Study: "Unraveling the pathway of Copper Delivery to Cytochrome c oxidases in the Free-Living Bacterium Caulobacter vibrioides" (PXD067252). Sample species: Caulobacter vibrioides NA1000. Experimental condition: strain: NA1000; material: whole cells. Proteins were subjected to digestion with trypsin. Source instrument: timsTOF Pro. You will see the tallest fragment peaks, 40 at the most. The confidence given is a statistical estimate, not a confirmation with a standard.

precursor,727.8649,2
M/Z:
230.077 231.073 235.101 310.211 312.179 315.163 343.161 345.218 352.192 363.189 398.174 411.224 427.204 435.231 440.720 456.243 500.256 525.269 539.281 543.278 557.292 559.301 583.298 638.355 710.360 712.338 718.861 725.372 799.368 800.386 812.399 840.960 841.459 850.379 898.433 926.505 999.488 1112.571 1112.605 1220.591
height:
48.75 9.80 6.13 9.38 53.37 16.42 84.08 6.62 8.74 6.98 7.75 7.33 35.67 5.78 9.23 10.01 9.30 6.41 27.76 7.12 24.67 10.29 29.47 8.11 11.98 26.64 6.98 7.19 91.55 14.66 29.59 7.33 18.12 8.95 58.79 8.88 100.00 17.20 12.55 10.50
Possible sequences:
- DNLITVSEGVDHR, confident
PTMs: none; Calculated mass: 1453.7161 Da; Mass error: -0.6 ppm; Bonds covered: 9 of 12; Taxon: Caulobacter vibrioides; Residues the ladder does not order: D1-N2, G9-V10, H12-R13
Annotated peaks: 230.077 b2; 312.179 y2; 315.163 a3; 343.161 b3; 427.204 y3; 440.720 y8-H2O^2; 456.243 b4; 539.281 b5-H2O; 557.292 b5; 583.298 y5; 638.355 b6-H2O; 712.338 y6; 718.861 prec-H2O^2; 725.372 b7-H2O; 799.368 y7; 898.433 y8; 999.488 y9; 1112.571 y10